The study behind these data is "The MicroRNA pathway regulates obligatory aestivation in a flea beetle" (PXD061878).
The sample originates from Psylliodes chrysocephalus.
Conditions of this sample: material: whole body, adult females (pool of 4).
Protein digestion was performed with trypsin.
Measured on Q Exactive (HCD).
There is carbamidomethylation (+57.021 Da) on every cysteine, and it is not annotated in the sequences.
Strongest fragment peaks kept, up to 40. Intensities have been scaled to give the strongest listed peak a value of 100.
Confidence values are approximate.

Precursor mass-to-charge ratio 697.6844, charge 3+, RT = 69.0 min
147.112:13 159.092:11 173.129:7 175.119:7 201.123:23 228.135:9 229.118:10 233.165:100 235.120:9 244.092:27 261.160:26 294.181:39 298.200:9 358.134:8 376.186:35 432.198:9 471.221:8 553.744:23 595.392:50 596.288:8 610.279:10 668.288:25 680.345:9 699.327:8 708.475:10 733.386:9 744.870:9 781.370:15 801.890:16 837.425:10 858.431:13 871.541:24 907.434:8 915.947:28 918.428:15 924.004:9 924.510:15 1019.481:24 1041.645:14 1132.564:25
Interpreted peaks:
y1 +K	147.11
y2 +F	294.18
y6	668.29
y7 +I	781.37
y8 +H	918.43
y9 +T	1019.48
y10 +I	1132.56
y12 2+ +NI	680.35
y13 2+ +E	744.87
y14 2+ +N	801.89
y15 2+ +L	858.43
y16 2+ +D	915.95
b2 +FL	261.16
b3 +D	376.19
y16-NH3 2+	907.43
a2	233.17
int LD-CO	201.12
int LN	228.14
int LD	229.12
int NE	244.09
int NEN	358.13
int LNEN	471.22
Peptide matches: {"FLDLNENIITHIGSDDFK": "99%"}
Chemical formula: C94H143N23O31
Theoretical neutral mass: 2090.0320 Da
Share of listed intensity explained: 67%
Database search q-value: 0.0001
From protein: Chaoptin (PSYICH_LOCUS11997, A0A9P0GKM0)
Taxon: Psylliodes chrysocephalus
Order not shown by the fragments: F1-L2, N7-I8, G13-D16